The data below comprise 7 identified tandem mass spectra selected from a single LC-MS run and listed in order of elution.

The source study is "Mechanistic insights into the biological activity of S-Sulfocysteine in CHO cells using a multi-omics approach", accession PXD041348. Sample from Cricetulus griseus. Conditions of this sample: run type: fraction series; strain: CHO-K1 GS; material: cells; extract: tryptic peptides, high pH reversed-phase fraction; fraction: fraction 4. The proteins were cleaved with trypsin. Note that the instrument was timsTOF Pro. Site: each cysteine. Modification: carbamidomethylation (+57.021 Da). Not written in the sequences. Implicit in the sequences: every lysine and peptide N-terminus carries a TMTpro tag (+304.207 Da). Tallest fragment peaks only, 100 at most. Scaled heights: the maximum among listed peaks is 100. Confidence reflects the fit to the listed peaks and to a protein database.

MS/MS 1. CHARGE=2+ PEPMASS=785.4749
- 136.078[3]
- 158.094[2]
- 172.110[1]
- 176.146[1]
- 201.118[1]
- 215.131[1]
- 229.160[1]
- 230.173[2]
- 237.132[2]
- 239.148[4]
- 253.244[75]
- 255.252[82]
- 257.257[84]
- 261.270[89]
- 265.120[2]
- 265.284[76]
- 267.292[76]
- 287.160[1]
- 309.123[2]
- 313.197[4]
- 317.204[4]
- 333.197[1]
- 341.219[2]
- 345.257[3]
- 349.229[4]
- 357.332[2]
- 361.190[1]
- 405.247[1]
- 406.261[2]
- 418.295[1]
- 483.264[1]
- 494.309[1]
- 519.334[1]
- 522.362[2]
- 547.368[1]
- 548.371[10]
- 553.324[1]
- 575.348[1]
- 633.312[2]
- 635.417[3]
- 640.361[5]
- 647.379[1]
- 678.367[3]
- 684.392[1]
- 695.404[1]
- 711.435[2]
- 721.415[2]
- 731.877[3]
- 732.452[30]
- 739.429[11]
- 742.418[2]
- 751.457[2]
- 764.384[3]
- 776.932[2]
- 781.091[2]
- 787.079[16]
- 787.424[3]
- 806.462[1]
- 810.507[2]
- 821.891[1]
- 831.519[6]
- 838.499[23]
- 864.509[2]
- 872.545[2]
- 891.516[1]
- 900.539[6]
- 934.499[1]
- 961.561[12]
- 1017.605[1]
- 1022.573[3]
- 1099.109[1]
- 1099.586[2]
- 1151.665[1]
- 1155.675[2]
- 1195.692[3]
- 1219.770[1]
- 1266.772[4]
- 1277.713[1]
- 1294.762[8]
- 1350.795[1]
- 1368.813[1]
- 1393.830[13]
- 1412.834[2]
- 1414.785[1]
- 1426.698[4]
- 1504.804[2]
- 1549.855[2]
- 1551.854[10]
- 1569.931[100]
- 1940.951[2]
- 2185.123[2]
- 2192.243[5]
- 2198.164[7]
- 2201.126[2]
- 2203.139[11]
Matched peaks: y2 +PK = 548.371, y3 +S = 635.417, y4 +P = 732.452, y5 +V = 831.519, b1 +T = 406.261, b2 +F = 553.324, b3 +S = 640.361, b4 +V = 739.429, b5 +V = 838.499, b7 +PS = 1022.573, b4-H2O = 721.415, a4 = 711.435, a5 = 810.507
Putative peptide: TFSVVPSPK
Reliability: very likely
Modifications: only the fixed ones
Elemental formula: C61[13C]14H122N12[15N]4O19

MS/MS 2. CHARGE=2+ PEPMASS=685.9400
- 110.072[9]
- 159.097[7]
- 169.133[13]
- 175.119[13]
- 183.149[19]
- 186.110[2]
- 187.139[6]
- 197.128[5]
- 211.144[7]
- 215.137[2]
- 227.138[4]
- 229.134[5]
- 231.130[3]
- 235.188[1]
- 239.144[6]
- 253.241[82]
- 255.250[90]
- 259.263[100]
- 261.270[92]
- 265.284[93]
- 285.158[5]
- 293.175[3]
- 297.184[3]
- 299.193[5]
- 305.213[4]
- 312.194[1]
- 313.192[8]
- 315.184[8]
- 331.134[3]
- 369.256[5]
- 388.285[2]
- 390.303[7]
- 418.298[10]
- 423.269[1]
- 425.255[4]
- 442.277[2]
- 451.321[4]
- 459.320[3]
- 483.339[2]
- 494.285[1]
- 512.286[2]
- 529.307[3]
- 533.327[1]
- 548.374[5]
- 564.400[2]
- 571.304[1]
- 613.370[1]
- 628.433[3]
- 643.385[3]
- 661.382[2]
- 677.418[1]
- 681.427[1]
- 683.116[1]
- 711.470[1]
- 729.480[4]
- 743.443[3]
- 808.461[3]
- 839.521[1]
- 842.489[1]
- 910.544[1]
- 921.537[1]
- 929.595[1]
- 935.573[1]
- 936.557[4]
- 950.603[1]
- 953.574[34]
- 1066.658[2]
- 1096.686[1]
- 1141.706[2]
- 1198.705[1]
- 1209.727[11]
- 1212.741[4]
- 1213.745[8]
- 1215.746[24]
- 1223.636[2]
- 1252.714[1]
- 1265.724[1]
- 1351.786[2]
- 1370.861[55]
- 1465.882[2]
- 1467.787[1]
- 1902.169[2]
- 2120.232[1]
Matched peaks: y1 +R = 175.119, y4 +PVA = 442.277, y5 +S = 529.307, y7 +TI = 743.443, y9 +PL = 953.574, b1 +L = 418.298, b3 +PL = 628.433, b4 +T = 729.480, b6 +IS = 929.595, y5-NH3 = 512.286, b4-H2O = 711.470, a1 = 390.303, parent-NH3 2+ = 677.418, parent = 1370.861, whole tag = 305.213
Putative peptide: LPLTISPVAR
Reliability: very likely
Modifications: only the fixed ones
Elemental formula: C57[13C]7H112N14[15N]2O16

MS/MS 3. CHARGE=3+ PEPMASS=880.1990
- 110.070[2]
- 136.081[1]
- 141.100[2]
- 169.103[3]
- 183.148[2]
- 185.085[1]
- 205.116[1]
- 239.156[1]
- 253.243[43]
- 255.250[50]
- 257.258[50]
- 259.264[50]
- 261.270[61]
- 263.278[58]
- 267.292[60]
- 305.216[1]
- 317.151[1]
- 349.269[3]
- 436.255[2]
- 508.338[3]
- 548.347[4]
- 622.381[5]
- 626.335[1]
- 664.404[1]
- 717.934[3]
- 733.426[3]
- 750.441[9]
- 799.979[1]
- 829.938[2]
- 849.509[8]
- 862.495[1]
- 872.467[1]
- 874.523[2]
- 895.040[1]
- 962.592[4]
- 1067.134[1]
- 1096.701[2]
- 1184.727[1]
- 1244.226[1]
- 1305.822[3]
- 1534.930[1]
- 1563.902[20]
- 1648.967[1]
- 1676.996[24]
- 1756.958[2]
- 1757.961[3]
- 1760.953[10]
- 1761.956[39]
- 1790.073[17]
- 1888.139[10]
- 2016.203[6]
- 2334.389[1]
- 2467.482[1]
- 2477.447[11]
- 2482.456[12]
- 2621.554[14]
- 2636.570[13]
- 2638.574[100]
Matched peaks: y2 +GK = 508.338, y3 +N = 622.381, y4 +Q = 750.441, y5 +V = 849.509, y6 +I = 962.592, b1 +M = 436.255, b4 2+ +LNK = 548.347, b6 +PI = 1305.822, b7 2+ +E = 717.934, b8 +E = 1563.902, b9 +I = 1676.996, b10 +I = 1790.073, parent-NH3 3+ = 874.523, parent = 2638.574, whole tag = 305.216
Putative peptide: MLNKPIEEIIVQNGK
Reliability: very likely
Modifications: only the fixed ones
Elemental formula: C100[13C]21H207N23[15N]6O32S

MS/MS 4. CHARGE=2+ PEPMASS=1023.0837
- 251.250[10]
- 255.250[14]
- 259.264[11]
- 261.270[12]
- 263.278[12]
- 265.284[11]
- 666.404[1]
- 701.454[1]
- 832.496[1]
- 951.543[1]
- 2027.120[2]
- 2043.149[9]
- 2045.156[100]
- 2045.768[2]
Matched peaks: y3 +QSK = 666.404, y6 +GLD = 951.543, b4 = 701.454, b5 +M = 832.496, parent = 2045.156
Putative peptide: SPVLMVYGLDQSK
Reliability: very likely
Modifications: only the fixed ones
Elemental formula: C80[13C]14H155N17[15N]4O26S

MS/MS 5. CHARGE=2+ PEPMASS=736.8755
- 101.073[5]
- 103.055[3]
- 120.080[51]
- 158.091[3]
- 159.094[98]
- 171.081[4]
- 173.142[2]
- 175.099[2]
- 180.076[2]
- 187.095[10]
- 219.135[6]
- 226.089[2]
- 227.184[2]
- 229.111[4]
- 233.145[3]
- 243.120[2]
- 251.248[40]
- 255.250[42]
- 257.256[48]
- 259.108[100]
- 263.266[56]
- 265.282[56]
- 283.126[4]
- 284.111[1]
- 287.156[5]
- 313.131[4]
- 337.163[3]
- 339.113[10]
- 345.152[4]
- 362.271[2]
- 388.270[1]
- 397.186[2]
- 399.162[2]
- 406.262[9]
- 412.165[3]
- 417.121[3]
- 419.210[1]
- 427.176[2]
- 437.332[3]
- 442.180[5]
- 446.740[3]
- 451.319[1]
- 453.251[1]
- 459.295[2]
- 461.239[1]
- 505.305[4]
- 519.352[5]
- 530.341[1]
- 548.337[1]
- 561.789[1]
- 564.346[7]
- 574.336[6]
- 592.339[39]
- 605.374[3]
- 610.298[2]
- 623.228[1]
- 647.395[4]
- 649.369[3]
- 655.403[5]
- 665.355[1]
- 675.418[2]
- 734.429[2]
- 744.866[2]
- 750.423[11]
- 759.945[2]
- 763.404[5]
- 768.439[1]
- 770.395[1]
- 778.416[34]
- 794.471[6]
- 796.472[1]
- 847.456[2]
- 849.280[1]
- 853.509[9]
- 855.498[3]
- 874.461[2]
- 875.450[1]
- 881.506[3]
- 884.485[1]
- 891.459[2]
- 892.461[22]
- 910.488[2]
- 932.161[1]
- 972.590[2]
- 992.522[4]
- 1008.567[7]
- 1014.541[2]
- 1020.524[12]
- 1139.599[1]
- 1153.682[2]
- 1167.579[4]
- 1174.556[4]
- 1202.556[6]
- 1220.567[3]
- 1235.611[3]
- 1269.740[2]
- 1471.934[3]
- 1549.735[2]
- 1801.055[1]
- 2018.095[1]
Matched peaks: y2 +VT = 219.135, b1 +T = 406.262, b2 +W = 592.339, b3 +W = 778.416, b4 +N = 892.461, b5 +Q = 1020.524, b6 +F = 1167.579, b2-H2O = 574.336, b4-H2O = 874.461, b4-NH3 = 875.450, a2 = 564.346, a3 = 750.423, a5 = 992.522, a6 = 1139.599, Imm-F = 120.080, Imm-W = 159.094
Putative peptide: TWWNQFSVT
Reliability: near certain
Modifications: only the fixed ones
Elemental formula: C64[13C]7H98N14[15N]2O18

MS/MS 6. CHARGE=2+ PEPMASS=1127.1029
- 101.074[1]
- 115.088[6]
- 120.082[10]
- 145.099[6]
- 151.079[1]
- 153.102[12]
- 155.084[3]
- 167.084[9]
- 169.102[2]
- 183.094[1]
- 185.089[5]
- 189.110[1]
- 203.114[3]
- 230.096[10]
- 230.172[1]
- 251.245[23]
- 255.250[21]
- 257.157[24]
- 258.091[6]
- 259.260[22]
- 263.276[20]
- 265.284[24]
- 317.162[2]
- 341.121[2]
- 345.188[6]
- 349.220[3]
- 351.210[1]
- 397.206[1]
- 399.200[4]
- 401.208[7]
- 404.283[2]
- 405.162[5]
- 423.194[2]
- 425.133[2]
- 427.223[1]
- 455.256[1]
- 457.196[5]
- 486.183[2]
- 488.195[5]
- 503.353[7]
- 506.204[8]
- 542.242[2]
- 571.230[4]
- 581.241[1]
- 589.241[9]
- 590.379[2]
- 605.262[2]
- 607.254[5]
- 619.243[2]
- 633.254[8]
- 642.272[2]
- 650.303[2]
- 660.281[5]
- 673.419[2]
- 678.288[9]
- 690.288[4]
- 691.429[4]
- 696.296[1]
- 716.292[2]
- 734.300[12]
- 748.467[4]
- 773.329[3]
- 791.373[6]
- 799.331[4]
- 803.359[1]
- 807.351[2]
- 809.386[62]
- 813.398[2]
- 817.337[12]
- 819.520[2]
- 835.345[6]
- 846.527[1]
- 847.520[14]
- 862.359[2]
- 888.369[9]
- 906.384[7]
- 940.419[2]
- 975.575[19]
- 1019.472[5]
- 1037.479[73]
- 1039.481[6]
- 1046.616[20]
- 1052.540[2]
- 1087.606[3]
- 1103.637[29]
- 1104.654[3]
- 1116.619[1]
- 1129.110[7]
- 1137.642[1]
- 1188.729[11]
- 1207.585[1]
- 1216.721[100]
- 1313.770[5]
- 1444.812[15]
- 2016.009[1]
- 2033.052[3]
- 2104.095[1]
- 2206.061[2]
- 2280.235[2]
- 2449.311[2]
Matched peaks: y7 = 809.386, y8 +M = 940.419, y9 +P = 1037.479, y11 +GI = 1207.585, b1 +V = 404.283, b2 +V = 503.353, b3 +S = 590.379, b4 +T = 691.429, b6 +GV = 847.520, b7 +Q = 975.575, b8 +A = 1046.616, b9 +G = 1103.637, b10 +I = 1216.721, b11 +P = 1313.770, b12 +M = 1444.812, y7-H2O = 791.373, y9-H2O = 1019.472, b4-H2O = 673.419, b17-H2O = 2033.052, b18-H2O = 2104.095, a6 = 819.520, a10 = 1188.729, internal-PC-CO = 230.096, internal-PC = 258.091, internal-PCF = 405.162, internal-PMPC = 486.183, internal-PCFT = 506.204, internal-PCFTT = 607.254, internal-PMPCF = 633.254, internal-PCFTTA = 678.288, internal-PMPCFT = 734.300, Imm-F = 120.082
Putative peptide: VVSTGVQAGIPMPCFTTAL
Reliability: near certain
Modifications: only the fixed ones
Elemental formula: C94[13C]7H166N22[15N]2O29S2

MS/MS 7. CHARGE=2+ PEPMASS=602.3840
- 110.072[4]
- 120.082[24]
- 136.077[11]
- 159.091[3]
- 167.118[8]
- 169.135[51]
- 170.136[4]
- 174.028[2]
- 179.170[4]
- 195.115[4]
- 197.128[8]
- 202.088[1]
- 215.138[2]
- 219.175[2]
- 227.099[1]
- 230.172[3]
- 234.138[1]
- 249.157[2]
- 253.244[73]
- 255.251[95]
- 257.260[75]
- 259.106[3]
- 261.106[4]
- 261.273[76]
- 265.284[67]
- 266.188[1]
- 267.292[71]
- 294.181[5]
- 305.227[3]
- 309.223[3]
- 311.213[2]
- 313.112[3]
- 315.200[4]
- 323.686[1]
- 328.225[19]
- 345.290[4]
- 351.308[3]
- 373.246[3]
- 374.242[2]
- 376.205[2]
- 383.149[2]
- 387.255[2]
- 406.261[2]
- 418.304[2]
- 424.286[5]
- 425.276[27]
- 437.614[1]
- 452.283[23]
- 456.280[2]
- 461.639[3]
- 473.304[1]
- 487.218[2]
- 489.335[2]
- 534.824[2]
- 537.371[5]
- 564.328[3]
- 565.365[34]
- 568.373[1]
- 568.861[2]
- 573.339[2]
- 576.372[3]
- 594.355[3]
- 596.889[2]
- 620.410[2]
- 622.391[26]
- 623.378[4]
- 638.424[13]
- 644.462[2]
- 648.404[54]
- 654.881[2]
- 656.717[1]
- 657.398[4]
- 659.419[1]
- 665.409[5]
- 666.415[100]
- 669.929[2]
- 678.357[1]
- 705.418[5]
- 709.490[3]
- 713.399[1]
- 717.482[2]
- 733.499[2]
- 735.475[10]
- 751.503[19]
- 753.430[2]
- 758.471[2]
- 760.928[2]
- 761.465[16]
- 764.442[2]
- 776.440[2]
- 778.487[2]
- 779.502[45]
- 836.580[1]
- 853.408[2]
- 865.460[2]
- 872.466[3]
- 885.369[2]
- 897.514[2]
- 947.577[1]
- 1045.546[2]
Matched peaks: y3 +PVL = 328.225, y4 +P = 425.276, b1 +F = 452.283, b2 +L = 565.365, b3 +T = 666.415, b4 +L = 779.502, b3-H2O = 648.404, a1 = 424.286, a2 = 537.371, a3 = 638.424, a4 = 751.503, internal-PPV = 294.181, Imm-F = 120.082
Putative peptide: FLTLPPVL
Reliability: very likely
Modifications: only the fixed ones
Elemental formula: C54[13C]7H99N9[15N]2O13